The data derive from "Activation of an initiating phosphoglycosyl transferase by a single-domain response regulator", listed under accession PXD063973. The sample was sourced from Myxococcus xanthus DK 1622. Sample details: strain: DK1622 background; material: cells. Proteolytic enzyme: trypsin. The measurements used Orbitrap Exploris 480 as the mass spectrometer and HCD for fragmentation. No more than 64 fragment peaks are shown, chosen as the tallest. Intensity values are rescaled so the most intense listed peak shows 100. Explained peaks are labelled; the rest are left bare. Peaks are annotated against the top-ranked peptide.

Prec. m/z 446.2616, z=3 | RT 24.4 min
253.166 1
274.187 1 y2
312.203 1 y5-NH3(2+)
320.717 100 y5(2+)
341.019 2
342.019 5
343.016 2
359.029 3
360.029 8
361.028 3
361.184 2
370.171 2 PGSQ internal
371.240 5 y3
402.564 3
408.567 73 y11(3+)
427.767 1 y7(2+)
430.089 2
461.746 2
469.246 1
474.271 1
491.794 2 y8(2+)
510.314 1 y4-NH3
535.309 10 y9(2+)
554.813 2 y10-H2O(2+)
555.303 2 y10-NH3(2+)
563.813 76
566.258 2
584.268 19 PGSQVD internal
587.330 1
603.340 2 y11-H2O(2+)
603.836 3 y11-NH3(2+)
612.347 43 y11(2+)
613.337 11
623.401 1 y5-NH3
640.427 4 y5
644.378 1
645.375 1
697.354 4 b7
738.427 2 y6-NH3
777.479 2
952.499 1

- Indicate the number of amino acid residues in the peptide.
  Length: 12 residues.

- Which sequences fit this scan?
  LPGSQVDIRPVR (confidence 99%)